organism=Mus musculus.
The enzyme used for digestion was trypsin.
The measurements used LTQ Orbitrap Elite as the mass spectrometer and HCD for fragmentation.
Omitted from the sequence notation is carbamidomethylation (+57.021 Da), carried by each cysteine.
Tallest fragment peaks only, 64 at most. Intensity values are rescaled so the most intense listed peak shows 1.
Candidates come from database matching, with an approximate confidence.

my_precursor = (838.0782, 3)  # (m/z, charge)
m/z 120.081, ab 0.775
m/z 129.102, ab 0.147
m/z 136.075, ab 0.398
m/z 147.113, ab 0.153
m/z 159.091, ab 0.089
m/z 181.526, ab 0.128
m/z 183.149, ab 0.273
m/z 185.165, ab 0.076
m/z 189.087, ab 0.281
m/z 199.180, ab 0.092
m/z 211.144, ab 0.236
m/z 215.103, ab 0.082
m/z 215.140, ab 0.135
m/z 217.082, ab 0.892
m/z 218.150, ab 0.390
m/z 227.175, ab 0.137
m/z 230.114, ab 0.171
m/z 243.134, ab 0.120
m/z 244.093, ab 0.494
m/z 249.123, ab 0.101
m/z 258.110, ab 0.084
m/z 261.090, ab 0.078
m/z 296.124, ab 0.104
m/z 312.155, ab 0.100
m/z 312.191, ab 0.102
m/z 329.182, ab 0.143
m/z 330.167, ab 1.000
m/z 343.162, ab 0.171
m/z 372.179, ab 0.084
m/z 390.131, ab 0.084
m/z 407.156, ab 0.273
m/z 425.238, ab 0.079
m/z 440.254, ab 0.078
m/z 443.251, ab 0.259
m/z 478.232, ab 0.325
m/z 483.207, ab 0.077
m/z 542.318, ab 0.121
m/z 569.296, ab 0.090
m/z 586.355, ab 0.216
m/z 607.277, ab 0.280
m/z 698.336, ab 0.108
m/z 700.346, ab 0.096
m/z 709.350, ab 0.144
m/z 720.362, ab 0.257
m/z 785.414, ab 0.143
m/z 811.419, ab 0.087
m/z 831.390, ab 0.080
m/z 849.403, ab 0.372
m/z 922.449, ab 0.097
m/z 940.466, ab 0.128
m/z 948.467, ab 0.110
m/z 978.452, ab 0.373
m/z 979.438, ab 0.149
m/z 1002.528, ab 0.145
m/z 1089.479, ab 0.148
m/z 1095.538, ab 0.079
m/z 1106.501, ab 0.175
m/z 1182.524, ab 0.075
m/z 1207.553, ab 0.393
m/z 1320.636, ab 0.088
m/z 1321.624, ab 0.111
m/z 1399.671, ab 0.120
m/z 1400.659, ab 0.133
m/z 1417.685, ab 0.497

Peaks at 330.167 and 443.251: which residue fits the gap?
gap=113.084; residue=leucine or isoleucine (L/I); residue mass=113.084

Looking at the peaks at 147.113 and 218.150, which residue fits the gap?
Observed 71.037, residue mass 71.037, matched to alanine (A).

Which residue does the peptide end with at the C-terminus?
Lysine (K)

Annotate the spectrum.
immonium F at 120.081, y1-H2O at 129.102, immonium Y at 136.075, y1 at 147.113, int. PL-CO at 183.149, a2 at 189.087, int. LL-CO at 199.180, int. PL at 211.144, int. VD at 215.103, int. LT at 215.140, b2 at 217.082, y2 at 218.150, int. LL at 227.175, int. TQ at 230.114, int. EL at 243.134, int. DQ at 244.093, int. QE at 258.110, int. EM at 261.090, b3-H2O at 312.155, int. PLT at 312.191, y3-H2O at 329.182, b3 at 330.167, int. VDQ at 343.162, int. EEL at 372.179, int. EME at 390.131, int. DQY at 407.156, b4-H2O at 425.238, int. PLTQ at 440.254, b4 at 443.251, y4 at 478.232, b5 at 542.318, int. PLTQE at 569.296, y5 at 607.277, int. PLTQEE at 698.336, y12-H2O^2 at 700.346, y12^2 at 709.350, y6 at 720.362, y7-H2O at 831.390, y7 at 849.403, b8 at 948.467, y8 at 978.452, y9-NH3 at 1089.479, b9 at 1095.538, y9 at 1106.501, y10 at 1207.553, y11 at 1320.636, y12-H2O at 1399.671, y12-NH3 at 1400.659, y12 at 1417.685

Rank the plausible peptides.
SELLVDQYFPLTQEELEMEAK
Probability: 99%
Close rivals: none